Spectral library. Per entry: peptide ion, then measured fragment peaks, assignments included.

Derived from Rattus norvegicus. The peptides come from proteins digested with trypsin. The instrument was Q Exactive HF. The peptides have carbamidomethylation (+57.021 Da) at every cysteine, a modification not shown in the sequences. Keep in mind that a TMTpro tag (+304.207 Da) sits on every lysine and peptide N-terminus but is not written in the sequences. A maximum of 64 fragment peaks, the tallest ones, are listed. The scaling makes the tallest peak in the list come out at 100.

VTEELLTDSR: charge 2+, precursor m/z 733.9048
peak(110.071, 2)
peak(112.087, 1) (Imm-R-NH3)
peak(158.092, 2) (y1-NH3)
peak(175.119, 7) (y1)
peak(230.170, 4)
peak(233.180, 2)
peak(244.140, 1) (y2-H2O)
peak(245.124, 4) (y2-NH3)
peak(262.151, 59) (y2)
peak(305.214, 5) (whole tag)
peak(323.225, 2)
peak(360.140, 1) (TEE internal)
peak(376.288, 4) (a1)
peak(377.178, 1) (y3)
peak(404.283, 10) (b1)
peak(420.241, 1)
peak(451.320, 1)
peak(461.199, 1) (y4-NH3)
peak(473.224, 2) (TEEL internal)
peak(478.225, 1) (y4)
peak(505.331, 2) (b2)
peak(591.309, 2) (y5)
peak(605.324, 1)
peak(634.373, 4) (b3)
peak(662.342, 3)
peak(663.345, 3)
peak(704.389, 10) (y6)
peak(763.416, 15) (b4)
peak(833.436, 6) (y7)
peak(848.505, 1) (a5)
peak(876.499, 14) (b5)
peak(962.479, 3) (y8)
peak(989.583, 6) (b6)
peak(1045.518, 2) (y9-H2O)
peak(1049.538, 2)
peak(1063.526, 12) (y9)
peak(1090.632, 1) (b7)
peak(1162.595, 3)
peak(1187.647, 2) (b8-H2O)
peak(1205.658, 12) (b8)
peak(1219.619, 1)
peak(1234.630, 3)
peak(1237.639, 4)
peak(1246.634, 1)
peak(1262.640, 2)
peak(1267.655, 3)
peak(1288.644, 6)
peak(1293.660, 15)
peak(1296.693, 1)
peak(1305.663, 54)
peak(1310.680, 100)
peak(1336.670, 11)
peak(1353.714, 2)
peak(1422.776, 2)
peak(1448.791, 4)
peak(1466.802, 94) (precursor)
Probability: 0.99